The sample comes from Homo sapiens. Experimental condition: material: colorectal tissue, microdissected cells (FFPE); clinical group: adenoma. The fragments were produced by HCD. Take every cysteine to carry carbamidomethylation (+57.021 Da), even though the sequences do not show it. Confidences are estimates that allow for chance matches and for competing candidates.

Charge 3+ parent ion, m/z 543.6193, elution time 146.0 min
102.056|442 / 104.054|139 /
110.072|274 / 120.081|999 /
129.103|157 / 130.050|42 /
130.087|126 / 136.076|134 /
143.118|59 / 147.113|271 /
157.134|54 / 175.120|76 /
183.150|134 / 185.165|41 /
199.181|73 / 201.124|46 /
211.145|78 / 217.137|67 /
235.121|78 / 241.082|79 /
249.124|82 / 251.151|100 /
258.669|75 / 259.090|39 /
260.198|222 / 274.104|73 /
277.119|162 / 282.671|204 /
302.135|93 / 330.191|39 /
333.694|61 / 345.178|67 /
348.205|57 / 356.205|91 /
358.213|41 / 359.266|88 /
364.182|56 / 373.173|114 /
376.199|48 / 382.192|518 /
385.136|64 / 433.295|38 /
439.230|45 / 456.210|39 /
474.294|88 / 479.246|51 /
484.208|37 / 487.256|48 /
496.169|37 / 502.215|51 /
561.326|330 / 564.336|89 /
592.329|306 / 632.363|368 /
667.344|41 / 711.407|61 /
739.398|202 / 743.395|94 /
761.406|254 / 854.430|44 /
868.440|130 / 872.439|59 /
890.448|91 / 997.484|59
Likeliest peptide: MLHPIFEEASDVIK
Conf.: 0.99
Modifications: none | Calculated mass: 1627.8280 Da | Share of listed intensity explained: 80% | Organism: Homo sapiens | Measured neutral mass: 1627.836 Da | Order taken from the database: M1-H3
Labelled peaks:
  102.056 Imm-E
  104.054 Imm-M
  110.072 Imm-H
  120.081 Imm-F
  129.103 y1-H2O
  130.087 y1-NH3
  147.113 y1
  183.150 int PI-CO
  211.145 int PI
  217.137 a2
  235.121 int HP
  249.124 int FE-CO
  251.151 int LH
  260.198 y2
  274.104 int ASD
  277.119 int FE
  302.135 int SDV
  348.205 int LHP
  358.213 int PIF
  359.266 y3
  364.182 b3-H2O
  373.173 int ASDV
  382.192 b3
  474.294 y4
  479.246 b4
  487.256 int PIFE
  561.326 y5
  564.336 a5
  592.329 b5
  632.363 y6
  711.407 a6
  739.398 b6
  743.395 y7-H2O
  761.406 y7
  868.440 b7
  872.439 y8-H2O
  890.448 y8
  997.484 b8